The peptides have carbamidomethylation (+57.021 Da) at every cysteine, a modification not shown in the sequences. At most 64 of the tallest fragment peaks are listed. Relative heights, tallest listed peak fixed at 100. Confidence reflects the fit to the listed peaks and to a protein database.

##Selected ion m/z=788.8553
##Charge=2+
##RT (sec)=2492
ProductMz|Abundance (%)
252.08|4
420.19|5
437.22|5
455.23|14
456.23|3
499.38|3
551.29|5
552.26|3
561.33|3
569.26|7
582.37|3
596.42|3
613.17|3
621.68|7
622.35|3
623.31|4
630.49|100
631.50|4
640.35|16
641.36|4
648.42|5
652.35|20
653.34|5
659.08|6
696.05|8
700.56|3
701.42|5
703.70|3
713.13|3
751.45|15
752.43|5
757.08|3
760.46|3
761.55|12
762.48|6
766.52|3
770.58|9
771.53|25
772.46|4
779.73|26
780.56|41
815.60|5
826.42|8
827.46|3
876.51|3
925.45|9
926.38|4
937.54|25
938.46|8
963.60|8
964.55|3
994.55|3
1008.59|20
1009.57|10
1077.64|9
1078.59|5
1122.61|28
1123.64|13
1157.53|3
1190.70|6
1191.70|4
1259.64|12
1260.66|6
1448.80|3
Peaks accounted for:
| m/z | ion |
|---|---|
| 420.19 | y4 |
| 437.22 | b3-H2O |
| 455.23 | b3 |
| 456.23 | b3 13C |
| 569.26 | b4 |
| 622.35 | b5-H2O |
| 623.31 | b5-NH3 |
| 630.49 | y11++ |
| 640.35 | b5 |
| 641.36 | b5 13C |
| 652.35 | y6 |
| 653.34 | y6 13C |
| 696.05 | y12++ |
| 751.45 | y7 |
| 752.43 | y7 13C |
| 779.73 | parent-H2O++ |
| 826.42 | b6 |
| 827.46 | b6 13C |
| 925.45 | b7 |
| 926.38 | b7 13C |
| 937.54 | y8 |
| 938.46 | y8 13C |
| 1008.59 | y9 |
| 1009.57 | y9 13C |
| 1122.61 | y10 |
| 1123.64 | y10 13C |
| 1157.53 | b9 |
| 1259.64 | y11 |
| 1260.66 | y11 13C |
Proposed peptides:
* WMHNAWVTMSGEK (confidence 99%)
Mods: none | Molecular formula: C70H101N19O19S2 | Error: -0.1 ppm | Explained intensity: 64% | Bonds covered: 8 of 12 | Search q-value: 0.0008 | Precursor neutral mass: 1575.696 Da | Termini: one end was not made by the enzyme

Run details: Organism(s): Cutibacterium granulosum DSM 20700. Proteins were cut into peptides with trypsin. Setup: Orbitrap Fusion Lumos, CID. Fragment tolerance: 0.5 m/z.